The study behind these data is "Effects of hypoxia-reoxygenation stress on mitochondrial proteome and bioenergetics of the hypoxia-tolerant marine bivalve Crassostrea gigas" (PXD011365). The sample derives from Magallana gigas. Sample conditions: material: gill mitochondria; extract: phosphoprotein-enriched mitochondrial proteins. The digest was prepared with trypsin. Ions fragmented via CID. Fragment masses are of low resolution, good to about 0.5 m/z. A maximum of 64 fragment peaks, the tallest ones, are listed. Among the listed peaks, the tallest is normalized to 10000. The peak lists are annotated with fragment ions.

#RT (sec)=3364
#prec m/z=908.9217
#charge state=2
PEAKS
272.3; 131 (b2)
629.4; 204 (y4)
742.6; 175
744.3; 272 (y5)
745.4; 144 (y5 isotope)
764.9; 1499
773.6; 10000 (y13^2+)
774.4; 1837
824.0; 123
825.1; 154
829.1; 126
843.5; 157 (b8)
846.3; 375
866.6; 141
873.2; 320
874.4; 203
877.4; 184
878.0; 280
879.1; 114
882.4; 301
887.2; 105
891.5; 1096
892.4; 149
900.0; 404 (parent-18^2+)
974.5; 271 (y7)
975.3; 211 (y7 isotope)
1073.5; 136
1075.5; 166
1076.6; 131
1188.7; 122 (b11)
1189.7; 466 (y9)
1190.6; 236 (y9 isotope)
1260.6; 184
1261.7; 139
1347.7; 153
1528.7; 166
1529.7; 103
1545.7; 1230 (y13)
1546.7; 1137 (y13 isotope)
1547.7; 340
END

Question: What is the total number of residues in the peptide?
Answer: Length: 15 residues.

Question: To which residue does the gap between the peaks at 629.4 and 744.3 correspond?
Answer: That is a gap of 114.9, so it matches aspartate (D) (residue mass 115.0).

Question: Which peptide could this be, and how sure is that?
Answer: (+57.02)-LTPTSANTTEDYQYR
P(correct): 0.85
Alternative assignments: something unlisted [0.15]

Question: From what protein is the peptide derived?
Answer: Trifunctional enzyme subunit alpha, mitochondrial (CGI_10023439, K1QSX8), residues 2040 to 2054; the same sequence is also encoded elsewhere (other genes: 5).

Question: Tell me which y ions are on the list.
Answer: y4, y5, y7, y9 and y13.

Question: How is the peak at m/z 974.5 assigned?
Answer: At m/z 974.5: y7, corresponding to the last 7 residues (TEDYQYR), charge 1+.

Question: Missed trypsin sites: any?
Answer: None.